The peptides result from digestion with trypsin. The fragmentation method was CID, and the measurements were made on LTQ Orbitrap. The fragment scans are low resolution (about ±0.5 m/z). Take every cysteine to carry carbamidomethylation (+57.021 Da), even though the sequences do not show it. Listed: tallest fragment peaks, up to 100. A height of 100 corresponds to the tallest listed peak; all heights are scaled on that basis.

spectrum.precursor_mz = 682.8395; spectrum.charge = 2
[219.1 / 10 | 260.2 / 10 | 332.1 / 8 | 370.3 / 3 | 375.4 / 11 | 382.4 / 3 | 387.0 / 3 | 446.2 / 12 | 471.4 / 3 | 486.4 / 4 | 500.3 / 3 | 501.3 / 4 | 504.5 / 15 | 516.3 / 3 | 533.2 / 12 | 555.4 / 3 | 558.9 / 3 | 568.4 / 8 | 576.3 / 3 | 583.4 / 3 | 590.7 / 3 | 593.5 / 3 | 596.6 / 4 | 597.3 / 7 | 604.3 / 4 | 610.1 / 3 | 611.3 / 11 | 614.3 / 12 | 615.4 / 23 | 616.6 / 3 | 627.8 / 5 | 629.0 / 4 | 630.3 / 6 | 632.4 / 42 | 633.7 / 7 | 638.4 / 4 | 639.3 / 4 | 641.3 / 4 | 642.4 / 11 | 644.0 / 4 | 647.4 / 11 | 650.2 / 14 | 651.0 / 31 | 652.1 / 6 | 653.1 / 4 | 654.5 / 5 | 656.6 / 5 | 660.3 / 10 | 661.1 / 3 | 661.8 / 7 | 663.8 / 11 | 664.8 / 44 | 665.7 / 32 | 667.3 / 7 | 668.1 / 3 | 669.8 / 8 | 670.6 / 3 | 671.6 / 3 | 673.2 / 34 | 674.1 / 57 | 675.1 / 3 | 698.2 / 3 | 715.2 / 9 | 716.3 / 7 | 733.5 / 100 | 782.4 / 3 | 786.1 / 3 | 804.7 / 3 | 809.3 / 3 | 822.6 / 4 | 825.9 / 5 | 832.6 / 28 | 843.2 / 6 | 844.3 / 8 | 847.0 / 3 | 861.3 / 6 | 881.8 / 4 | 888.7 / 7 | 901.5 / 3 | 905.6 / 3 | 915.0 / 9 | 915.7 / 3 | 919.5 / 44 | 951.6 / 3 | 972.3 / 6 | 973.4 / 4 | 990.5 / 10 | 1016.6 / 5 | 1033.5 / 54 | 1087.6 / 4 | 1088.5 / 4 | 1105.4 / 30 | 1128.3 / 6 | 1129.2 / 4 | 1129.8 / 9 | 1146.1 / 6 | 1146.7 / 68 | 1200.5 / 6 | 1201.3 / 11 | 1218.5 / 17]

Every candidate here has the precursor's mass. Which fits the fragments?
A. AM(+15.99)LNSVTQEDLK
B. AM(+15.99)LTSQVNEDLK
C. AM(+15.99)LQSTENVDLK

AM(+15.99)LNSVTQEDLK, listed as A.

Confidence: high
Annotation: 260.2 is y2; 375.4 is y3; 504.5 is y4; 733.5 is y6; 832.6 is y7; 919.5 is y8; 1033.5 is y9; 1146.7 is y10; 647.4 is y11 2+; 219.1 is b2; 332.1 is b3; 446.2 is b4; 533.2 is b5; 990.5 is b9; 1105.4 is b10; 1218.5 is b11; 486.4 is y4-H2O; 901.5 is y8-H2O; 1016.6 is y9-NH3; 1129.8 is y10-NH3; 516.3 is b5-NH3; 1087.6 is b10-H2O; 1088.5 is b10-NH3; 614.3 is b6-H2O or y5-H2O; 615.4 is b6-NH3 or y5-NH3; 632.4 is y5 or b6; 674.1 is precursor-H2O 2+